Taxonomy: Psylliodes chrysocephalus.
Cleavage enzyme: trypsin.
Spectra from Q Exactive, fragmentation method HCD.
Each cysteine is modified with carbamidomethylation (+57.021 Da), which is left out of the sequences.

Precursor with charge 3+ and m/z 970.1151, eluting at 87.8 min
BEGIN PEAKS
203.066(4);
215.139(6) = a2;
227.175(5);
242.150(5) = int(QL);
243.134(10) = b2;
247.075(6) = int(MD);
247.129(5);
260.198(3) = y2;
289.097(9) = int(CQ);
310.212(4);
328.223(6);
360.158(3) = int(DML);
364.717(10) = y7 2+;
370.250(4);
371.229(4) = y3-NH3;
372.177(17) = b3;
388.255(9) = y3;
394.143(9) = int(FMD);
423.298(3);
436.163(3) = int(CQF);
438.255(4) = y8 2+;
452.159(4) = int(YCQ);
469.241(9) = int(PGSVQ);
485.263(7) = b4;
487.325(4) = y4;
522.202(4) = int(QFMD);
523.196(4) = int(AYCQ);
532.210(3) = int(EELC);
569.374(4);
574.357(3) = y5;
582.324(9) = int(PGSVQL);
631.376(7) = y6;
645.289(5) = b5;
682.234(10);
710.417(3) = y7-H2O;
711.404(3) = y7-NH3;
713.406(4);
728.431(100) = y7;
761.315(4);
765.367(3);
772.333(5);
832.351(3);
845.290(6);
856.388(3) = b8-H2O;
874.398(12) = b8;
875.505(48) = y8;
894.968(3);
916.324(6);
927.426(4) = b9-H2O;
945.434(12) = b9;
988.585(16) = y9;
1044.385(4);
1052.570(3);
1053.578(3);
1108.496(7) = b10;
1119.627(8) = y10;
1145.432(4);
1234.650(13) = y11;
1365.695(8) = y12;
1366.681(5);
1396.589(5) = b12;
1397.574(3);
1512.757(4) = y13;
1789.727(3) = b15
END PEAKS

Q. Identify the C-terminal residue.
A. K (lysine).

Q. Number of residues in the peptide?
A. Peptide length = 25 residues.

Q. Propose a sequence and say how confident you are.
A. {"IEELCTGAAYCQFMDMLFPGSVQLK": "99%"}

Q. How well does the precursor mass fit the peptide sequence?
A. A theoretical m/z of 970.1178 puts the error at -2.8 ppm.